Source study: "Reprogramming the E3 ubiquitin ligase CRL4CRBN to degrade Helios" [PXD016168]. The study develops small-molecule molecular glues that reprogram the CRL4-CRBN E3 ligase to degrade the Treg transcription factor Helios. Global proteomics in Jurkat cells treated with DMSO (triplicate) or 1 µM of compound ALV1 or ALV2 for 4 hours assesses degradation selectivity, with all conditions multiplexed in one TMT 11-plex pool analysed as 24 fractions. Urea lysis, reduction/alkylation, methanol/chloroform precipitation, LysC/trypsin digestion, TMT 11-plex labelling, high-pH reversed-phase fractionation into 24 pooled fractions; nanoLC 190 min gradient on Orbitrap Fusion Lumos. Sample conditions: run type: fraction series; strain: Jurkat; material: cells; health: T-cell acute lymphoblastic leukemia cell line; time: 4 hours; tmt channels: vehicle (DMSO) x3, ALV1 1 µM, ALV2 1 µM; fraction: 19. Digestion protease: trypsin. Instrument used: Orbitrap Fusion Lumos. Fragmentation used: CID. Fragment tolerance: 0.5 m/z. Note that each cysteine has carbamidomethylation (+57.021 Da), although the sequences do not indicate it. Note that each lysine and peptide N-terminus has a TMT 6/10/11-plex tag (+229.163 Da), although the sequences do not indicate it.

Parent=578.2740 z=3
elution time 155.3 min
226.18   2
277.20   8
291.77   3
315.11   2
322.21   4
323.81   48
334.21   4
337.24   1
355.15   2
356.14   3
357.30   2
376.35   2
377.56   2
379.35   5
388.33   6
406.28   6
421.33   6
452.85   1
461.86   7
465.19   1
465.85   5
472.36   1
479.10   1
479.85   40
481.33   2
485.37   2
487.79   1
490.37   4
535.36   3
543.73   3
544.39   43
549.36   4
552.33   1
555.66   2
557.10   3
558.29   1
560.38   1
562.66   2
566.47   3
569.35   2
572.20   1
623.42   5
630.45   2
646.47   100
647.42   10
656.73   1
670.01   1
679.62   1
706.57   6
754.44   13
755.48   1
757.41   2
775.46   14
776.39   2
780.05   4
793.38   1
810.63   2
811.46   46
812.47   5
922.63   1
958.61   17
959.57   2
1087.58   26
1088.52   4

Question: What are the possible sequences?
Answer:
1. MFDMGFEPQVM(ox)R 99%

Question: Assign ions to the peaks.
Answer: 322.21 is y2; 323.81 is y5^2; 379.35 is y6-H2O^2; 388.33 is y6^2; 421.33 is y3; 461.86 is y7^2; 479.85 is b6^2; 535.36 is b7-H2O^2; 544.39 is b7^2; 549.36 is y4; 623.42 is b3; 646.47 is y5; 647.42 is y5 iso1; 706.57 is b10^2; 754.44 is b4; 755.48 is b4 iso1; 775.46 is y6; 776.39 is y6 iso1; 780.05 is b11^2; 811.46 is b5; 812.47 is b5 iso1; 958.61 is b6; 959.57 is b6 iso1; 1087.58 is b7; 1088.52 is b7 iso1